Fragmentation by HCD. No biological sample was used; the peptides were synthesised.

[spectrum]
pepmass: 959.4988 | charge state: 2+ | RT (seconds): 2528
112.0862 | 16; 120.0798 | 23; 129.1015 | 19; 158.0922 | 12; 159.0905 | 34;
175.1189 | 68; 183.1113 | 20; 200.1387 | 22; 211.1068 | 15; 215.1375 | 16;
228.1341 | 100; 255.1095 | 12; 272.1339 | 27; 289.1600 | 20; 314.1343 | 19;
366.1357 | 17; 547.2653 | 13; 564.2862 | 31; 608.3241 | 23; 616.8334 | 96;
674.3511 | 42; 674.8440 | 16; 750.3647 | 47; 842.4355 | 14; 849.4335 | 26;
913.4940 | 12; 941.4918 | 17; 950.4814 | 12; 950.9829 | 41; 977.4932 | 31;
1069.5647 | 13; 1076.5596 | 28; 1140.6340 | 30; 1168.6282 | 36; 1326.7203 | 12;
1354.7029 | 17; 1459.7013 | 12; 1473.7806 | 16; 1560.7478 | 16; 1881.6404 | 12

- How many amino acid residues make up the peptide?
  It contains 15 residues.

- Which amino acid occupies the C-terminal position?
  It is arginine (R).

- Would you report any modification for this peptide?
  No, there is none to report.

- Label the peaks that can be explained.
  * 175.1189 = y1 +R
* 289.1600 = y2 +N
* 564.2862 = y4 +FQ
* 750.3647 = y5 +W
* 849.4335 = y6 +V
* 977.4932 = y7 +Q
* 1076.5596 = y8 +V
* 616.8334 = y9(2+) +R
* 674.3511 = y10(2+) +D
* 228.1341 = b2 +LN
* 842.4355 = b7
* 941.4918 = b8 +V
* 1069.5647 = b9 +Q
* 1168.6282 = b10 +V
* 1354.7029 = b11 +W
* 158.0922 = y1-17
* 272.1339 = y2-17
* 547.2653 = y4-17
* 608.3241 = y9-17(2+)
* 1459.7013 = y11-17
* 1560.7478 = y12-17
* 211.1068 = b2-17
* 200.1387 = a2
* 1140.6340 = a10
* 1326.7203 = a11
* 950.4814 = parent-18(2+)
* 950.9829 = parent-17(2+)
* 215.1375 = internal LT
* 112.0862 = imm R-17
* 120.0798 = imm F
* 159.0905 = imm W

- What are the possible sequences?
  {"LNLTEDRVQVWFQNR": "firm, 99%"}